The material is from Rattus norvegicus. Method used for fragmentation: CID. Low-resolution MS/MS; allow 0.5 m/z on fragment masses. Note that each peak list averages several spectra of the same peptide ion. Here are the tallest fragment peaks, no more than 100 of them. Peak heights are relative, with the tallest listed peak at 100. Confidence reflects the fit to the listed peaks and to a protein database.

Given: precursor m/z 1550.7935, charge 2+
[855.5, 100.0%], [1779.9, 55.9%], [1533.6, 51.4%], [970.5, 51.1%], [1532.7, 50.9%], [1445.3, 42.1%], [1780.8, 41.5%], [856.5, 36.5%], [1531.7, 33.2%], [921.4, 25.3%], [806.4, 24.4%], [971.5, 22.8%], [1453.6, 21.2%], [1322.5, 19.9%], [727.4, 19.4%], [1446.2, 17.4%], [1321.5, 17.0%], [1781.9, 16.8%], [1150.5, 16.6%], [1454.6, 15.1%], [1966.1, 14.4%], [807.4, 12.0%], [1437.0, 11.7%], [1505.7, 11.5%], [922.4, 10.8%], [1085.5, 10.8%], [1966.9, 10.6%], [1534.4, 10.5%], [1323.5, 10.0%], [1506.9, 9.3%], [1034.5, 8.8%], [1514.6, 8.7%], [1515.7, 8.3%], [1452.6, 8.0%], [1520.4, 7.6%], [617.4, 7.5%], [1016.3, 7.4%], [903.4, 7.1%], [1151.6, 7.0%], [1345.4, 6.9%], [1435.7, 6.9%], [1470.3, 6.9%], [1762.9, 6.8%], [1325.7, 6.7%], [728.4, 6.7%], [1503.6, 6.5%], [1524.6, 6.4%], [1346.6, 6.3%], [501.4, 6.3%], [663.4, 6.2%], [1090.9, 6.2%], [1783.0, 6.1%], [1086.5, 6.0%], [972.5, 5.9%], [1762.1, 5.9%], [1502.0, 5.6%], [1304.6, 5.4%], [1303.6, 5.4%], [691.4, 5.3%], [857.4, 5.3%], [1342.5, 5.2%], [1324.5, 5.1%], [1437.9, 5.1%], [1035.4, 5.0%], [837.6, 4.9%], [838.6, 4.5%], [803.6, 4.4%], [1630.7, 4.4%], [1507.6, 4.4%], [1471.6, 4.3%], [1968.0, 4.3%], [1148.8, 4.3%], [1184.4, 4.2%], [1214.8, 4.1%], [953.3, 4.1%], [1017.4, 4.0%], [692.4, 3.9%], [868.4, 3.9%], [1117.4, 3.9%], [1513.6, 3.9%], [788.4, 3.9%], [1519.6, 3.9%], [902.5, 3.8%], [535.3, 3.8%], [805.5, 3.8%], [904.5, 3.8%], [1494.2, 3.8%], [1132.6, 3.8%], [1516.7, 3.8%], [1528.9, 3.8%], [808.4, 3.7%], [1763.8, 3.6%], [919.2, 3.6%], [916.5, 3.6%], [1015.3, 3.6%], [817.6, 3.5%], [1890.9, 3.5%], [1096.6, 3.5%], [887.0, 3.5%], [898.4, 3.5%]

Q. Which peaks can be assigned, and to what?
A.
501.4	y5
727.4	y7
855.5	y8
970.5	y9
1085.5	y10
1342.5	y12
1779.9	y16
1966.1	y18
535.3	b5
691.4	b7
806.4	b8
921.4	b9
1034.5	b10
1321.5	b13
1531.7	b15
1630.7	b16
1325.7	y12-NH3
1452.6	y13-H2O
1890.9	y17-H2O
788.4	b8-H2O
903.4	b9-H2O
1303.6	b13-H2O
1304.6	b13-NH3
663.4	a7
1453.6	y13-NH3 or y27++
728.4	y7 M+1
807.4	b8 M+1
856.5	y8 M+1
922.4	b9 M+1
971.5	y9 M+1
1035.4	b10 M+1
1086.5	y10 M+1
1780.8	y16 M+1
1966.9	y18 M+1

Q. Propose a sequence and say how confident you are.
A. {"PPQVLGVDDITGEPLVQQEDDKPEALAAR": "very high"}

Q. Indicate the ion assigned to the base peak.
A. m/z 855.5 is assigned as y8, that is, the last 8 residues (KPEALAAR), charge 1+.

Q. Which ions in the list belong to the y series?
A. y5, y7, y8, y9, y10, y12, y16 and y18.